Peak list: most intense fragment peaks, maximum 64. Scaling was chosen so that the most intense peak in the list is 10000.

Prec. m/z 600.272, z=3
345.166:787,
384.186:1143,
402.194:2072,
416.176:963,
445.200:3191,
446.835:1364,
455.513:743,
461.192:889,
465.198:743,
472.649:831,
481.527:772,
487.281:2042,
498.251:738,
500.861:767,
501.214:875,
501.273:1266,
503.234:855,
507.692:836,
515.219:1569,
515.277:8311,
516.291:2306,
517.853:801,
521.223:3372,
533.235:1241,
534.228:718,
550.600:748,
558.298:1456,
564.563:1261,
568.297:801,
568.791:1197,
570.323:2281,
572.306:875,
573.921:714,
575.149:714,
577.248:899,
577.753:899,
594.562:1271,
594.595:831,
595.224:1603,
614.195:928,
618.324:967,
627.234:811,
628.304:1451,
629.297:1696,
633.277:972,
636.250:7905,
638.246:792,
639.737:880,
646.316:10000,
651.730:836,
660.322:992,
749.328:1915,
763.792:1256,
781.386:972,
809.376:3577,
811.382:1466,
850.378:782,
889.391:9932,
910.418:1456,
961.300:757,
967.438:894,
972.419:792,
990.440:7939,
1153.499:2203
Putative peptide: KGTDIMYTGT[Dehydrated]LDC[Carbamidomethyl]WR
Confidence in the match: high
Lower-ranked matches: n/a
Monoisotopic mass: 1797.8178 Da | Explained intensity: 64% | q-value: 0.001
Ions assigned: 384.186 b4-H2O; 402.194 b4; 445.200 y7 2+; 487.281 a5; 498.251 b5-NH3; 515.277 b5; 521.223 y3; 577.248 y9 2+; 577.753 y9 2+ iso1; 594.595 prec-NH3 3+; 618.324 a6; 628.304 b6-H2O; 629.297 b6-NH3; 636.250 y4; 646.316 b6; 749.328 y5; 781.386 a7; 809.376 b7; 889.391 y7; 910.418 b8; 967.438 b9; 972.419 y8-H2O; 990.440 y8; 1153.499 y9

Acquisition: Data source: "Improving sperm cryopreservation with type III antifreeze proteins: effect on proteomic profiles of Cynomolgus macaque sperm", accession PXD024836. Experimental condition: organism: Macaca fascicularis; material: sperm. The proteins were cleaved with trypsin. The instrument was timsTOF Pro.